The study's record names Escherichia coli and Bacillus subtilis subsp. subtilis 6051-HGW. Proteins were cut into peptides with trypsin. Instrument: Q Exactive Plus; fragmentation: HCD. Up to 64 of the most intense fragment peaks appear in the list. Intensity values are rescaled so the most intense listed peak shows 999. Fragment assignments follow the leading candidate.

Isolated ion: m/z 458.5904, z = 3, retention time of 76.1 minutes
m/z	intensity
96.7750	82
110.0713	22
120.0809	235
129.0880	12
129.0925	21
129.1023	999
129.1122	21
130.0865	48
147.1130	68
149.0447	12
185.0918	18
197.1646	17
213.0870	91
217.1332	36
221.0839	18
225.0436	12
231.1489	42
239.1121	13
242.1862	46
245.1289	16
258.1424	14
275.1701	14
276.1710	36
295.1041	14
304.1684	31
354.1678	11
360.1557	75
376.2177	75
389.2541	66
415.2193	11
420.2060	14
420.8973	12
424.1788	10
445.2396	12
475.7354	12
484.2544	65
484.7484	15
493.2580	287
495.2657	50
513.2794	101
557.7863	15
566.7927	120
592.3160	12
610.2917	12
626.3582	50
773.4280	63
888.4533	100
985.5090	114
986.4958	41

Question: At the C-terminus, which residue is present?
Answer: Lysine, i.e. K.

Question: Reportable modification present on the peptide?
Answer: No modifications to list.

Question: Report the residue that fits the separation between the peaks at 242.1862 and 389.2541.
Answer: The match is phenylalanine (F): gap 147.0679, residue mass 147.0684.

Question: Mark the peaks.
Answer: 110.0713 (imm H); 120.0809 (imm F); 129.1023 (y1-H2O); 130.0865 (y1-NH3); 147.1130 (y1); 185.0918 (internal PD-CO); 213.0870 (internal PD); 217.1332 (internal FP-CO); 239.1121 (internal HT); 242.1862 (b2); 245.1289 (internal FP); 258.1424 (y2-NH3); 275.1701 (y2); 276.1710 (internal KF); 360.1557 (internal FPD); 376.2177 (y3); 389.2541 (b3); 420.8973 (y10+++); 484.2544 (y8-H2O++); 484.7484 (y8-NH3++); 493.2580 (y8++); 495.2657 (y4-H2O); 513.2794 (y4); 557.7863 (y9-H2O++); 566.7927 (y9++); 626.3582 (y5); 773.4280 (y6); 888.4533 (y7); 985.5090 (y8)

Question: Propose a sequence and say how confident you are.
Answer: IKFPDFIHTQK - 99%